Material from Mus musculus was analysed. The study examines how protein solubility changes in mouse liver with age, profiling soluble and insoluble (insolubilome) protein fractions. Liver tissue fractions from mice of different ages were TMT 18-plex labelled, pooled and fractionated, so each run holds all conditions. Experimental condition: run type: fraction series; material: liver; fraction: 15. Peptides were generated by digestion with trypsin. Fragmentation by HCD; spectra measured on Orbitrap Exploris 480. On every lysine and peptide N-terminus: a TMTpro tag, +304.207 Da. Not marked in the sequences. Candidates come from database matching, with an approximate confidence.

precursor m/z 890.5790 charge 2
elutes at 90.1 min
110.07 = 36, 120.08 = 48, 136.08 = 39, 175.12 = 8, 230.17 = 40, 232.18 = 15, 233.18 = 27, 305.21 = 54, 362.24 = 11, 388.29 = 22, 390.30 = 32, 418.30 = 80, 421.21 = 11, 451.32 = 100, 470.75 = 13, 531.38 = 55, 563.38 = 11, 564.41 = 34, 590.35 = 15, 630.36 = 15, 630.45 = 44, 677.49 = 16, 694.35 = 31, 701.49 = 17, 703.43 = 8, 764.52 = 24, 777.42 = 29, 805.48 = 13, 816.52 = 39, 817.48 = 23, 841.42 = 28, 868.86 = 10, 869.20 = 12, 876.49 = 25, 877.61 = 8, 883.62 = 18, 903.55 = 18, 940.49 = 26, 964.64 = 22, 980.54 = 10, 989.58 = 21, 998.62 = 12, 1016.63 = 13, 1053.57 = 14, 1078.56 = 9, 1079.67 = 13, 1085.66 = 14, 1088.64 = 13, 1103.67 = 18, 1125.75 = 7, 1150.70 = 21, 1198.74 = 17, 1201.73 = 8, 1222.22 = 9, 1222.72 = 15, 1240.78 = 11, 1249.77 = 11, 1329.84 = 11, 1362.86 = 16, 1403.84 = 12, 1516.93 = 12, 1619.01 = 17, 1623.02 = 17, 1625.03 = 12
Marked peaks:
mz,ion
451.32,y1
564.41,y2
677.49,y3
764.52,y4
877.61,y5
964.64,y6
1079.67,y7
1150.70,y8
1249.77,y9
1362.86,y10
418.30,b1
531.38,b2
630.45,b3
701.49,b4
816.52,b5
903.55,b6
1016.63,b7
1103.67,b8
1329.84,b10
998.62,b7-H2O
1085.66,b8-H2O
1198.74,b9-H2O
390.30,a1
305.21,tag ion
ID: ILVADSLSLLK
Posterior probability: 99%
Modified residues: only the fixed ones | Elemental formula: C70[13C]14H148N14[15N]4O22 | Theoretical neutral mass: 1779.1367 Da | Order not shown by the fragments: none
Apparently also in the isolation window: GM[Oxidation]GGAFVLVLYDEIKK, charge 3, m/z 890.19; its peaks: b5 694.35, b6 841.42, y2 883.62, b7 940.49, b8 1053.57, y4 1125.75, y5 1240.78, y6 1403.84, y7 1516.93